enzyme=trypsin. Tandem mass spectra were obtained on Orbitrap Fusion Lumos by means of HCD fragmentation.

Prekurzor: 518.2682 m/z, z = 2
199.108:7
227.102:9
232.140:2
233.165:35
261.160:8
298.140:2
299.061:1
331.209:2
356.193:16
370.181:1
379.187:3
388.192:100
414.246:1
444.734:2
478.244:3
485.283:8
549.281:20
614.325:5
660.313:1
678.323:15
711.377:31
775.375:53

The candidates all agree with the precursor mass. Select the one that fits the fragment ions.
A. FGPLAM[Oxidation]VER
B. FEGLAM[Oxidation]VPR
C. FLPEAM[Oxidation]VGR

FLPEAM[Oxidation]VGR, choice C. Series b and y, matched ions: 1 for A, 1 for B and 9 for C.

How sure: confident
Annotation:
199.108	int(PE-CO)
227.102	int(PE)
232.140	y2
233.165	a2
261.160	b2
298.140	int(PEA)
331.209	y3
356.193	y7-CH4SO++
379.187	y7-H2O++
388.192	y7++
414.246	y4-CH4SO
444.734	y8++
478.244	y4
485.283	y5-CH4SO
549.281	y5
614.325	y6-CH4SO
660.313	y6-H2O
678.323	y6
711.377	y7-CH4SO
775.375	y7